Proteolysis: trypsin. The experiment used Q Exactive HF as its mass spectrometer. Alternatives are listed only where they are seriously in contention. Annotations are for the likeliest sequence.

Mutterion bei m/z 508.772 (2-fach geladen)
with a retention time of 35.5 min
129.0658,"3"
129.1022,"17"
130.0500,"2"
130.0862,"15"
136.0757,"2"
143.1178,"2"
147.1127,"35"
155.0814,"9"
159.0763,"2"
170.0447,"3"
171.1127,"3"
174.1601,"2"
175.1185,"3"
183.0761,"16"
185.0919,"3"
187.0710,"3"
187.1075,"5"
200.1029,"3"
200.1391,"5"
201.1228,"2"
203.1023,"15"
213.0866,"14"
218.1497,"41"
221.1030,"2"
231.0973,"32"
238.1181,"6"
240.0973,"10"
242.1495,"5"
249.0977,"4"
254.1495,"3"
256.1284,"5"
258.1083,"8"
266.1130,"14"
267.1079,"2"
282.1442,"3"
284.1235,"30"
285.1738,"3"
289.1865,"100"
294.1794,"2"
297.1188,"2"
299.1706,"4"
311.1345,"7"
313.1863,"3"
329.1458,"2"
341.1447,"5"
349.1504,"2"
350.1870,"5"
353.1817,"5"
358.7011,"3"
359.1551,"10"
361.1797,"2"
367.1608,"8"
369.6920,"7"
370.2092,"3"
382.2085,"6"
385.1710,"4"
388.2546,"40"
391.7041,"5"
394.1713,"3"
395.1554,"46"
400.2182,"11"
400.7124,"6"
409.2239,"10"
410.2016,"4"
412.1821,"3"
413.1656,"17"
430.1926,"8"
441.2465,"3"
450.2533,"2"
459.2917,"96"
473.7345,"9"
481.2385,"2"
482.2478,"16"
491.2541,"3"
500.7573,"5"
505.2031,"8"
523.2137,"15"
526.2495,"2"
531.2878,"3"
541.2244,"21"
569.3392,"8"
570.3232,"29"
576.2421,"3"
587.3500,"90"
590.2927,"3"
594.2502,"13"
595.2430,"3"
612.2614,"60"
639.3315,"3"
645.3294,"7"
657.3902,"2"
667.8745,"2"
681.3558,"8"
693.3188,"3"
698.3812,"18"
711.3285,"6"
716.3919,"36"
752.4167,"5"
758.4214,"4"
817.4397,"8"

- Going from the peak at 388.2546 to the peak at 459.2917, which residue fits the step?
  The spacing comes out at 71.0371. That corresponds to alanine (A), residue mass 71.0371.

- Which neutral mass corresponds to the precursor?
  1015.529 Da. Working: subtract the proton mass 1.00728 from the m/z, then multiply by 2.

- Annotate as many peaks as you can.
  147.1127 y1; 218.1497 y2; 289.1865 y3; 388.2546 y4; 459.2917 y5; 587.3500 y6; 294.1794 y6++; 716.3919 y7; 358.7011 y7++; 817.4397 y8; 409.2239 y8++; 200.1029 b2; 430.1926 b4; 129.1022 y1-H2O; 130.0862 y1-NH3; 200.1391 y2-H2O; 201.1228 y2-NH3; 570.3232 y6-NH3; 698.3812 y7-H2O; 350.1870 y7-NH3++; 400.2182 y8-H2O++; 400.7124 y8-NH3++; 183.0761 b2-NH3; 284.1235 b3-NH3; 412.1821 b4-H2O; 413.1656 b4-NH3; 541.2244 b5-NH3; 612.2614 b6-NH3; 711.3285 b7-NH3; 143.1178 int AV-CO; 171.1127 int AV; 203.1023 int TE-CO; 213.0866 int TE-H2O; 231.0973 int TE; 240.0973 int EQ-H2O; 242.1495 int AVA; 258.1083 int EQ; 299.1706 int QAV; 311.1345 int EQA-H2O; 313.1863 int AVAA; 329.1458 int EQA; 341.1447 int TEQ-H2O; 359.1551 int TEQ; 370.2092 int QAVA

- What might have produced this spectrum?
  QATEQAVAAK - near certain

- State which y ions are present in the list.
  y1, y2, y3, y4, y5, y6, y7 and y8.

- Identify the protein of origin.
  Cell wall hydrolase (NAB2_3456, A0AAW3RB42, Lactiplantibacillus plantarum), residues 205 to 214 (shared; other genes: 3).